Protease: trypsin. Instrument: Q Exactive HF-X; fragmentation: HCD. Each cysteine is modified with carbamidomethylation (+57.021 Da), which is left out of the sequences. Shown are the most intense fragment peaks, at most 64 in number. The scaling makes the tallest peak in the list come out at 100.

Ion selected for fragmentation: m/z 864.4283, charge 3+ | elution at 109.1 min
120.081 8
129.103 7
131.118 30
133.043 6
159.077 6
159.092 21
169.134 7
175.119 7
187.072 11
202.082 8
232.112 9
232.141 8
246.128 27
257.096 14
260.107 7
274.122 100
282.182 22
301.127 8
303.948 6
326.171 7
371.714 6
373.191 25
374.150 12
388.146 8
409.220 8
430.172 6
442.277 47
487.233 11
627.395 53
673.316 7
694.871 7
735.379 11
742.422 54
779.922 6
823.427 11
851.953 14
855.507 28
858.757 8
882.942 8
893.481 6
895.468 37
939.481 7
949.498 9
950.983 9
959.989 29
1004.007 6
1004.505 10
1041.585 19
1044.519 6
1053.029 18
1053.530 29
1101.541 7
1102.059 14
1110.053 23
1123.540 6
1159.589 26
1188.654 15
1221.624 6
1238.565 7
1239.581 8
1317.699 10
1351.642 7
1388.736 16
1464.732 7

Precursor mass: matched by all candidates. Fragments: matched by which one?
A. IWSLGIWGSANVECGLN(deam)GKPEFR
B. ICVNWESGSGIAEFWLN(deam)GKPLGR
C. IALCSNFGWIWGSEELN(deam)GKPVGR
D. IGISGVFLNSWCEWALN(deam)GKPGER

It is B, ICVNWESGSGIAEFWLN(deam)GKPLGR.

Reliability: secure, 99%
Interpreted peaks: 274.12 -> b2, 742.42 -> y7, 627.40 -> y6, 442.28 -> y4, 895.47 -> y17^2, 959.99 -> y18^2, 1053.53 -> y19^2 isotope, 855.51 -> y8, 246.13 -> a2, 1159.59 -> y21^2, 373.19 -> b3, 1110.05 -> y20^2, 159.09 -> imm W, 1041.59 -> y9, 1053.03 -> y19^2, 1388.74 -> y12, 1188.65 -> y10, 851.95 -> y16^2, 374.15 -> internal CVN, 487.23 -> b4, 1317.70 -> y11, 232.11 -> internal CV-28, 950.98 -> y18-18^2, 120.08 -> imm F, 232.14 -> y2, 202.08 -> internal GSG, 858.76 -> precursor-17^3, 673.32 -> b5, 1101.54 -> y20-17^2, 175.12 -> y1, 260.11 -> internal CV, 694.87 -> y12^2, 371.71 -> y7^2, 779.92 -> y14^2, 1044.52 -> y19-17^2, 133.04 -> imm C(cam), 430.17 -> internal NWE